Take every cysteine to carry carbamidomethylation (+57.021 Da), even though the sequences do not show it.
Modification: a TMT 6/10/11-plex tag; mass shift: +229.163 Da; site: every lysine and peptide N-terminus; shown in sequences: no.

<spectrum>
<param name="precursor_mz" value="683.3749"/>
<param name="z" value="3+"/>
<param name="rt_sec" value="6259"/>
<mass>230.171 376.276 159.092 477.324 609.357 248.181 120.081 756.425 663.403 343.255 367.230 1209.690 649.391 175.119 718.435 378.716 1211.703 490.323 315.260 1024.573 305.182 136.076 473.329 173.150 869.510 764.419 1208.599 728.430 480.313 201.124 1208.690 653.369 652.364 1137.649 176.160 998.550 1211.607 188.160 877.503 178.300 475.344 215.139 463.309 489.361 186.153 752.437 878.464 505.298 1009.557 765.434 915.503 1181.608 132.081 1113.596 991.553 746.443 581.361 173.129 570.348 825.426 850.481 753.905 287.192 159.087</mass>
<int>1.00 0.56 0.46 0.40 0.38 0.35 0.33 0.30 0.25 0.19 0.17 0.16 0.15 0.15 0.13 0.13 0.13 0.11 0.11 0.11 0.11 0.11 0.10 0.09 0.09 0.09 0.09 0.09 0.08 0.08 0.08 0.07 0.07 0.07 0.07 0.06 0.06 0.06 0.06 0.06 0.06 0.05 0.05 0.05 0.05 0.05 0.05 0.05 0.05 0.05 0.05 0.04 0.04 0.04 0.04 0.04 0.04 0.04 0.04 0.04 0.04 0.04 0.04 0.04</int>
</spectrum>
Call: HLEFIENSWWTK (prob. 99%)
Theoretical neutral mass: 2047.0933 Da
Intensity explained: 55%
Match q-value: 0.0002
Source protein: Lysosomal cobalamin transport escort protein LMBD1 (Lmbrd1, Q8K0B2)
Taxon: Mus musculus
Peak annotations:
mz,ion
120.081,immonium F
159.092,immonium W
230.171,intact tag
305.182,b(3)^2
367.230,b(1)
376.276,y(1)
378.716,b(4)^2
477.324,y(2)
480.313,b(2)
581.361,a(3)
609.357,b(3)
663.403,y(3)
728.430,a(4)
756.425,b(4)
869.510,b(5)
998.550,b(6)
1181.608,b(8)-18

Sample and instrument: Taxon: Mus musculus. Experimental condition: material: spinal cord, Triton X-100 insoluble fraction; extract: 0.5% Triton X-100 insoluble fraction. Digestion: trypsin. Spectrometer: Orbitrap Fusion Lumos.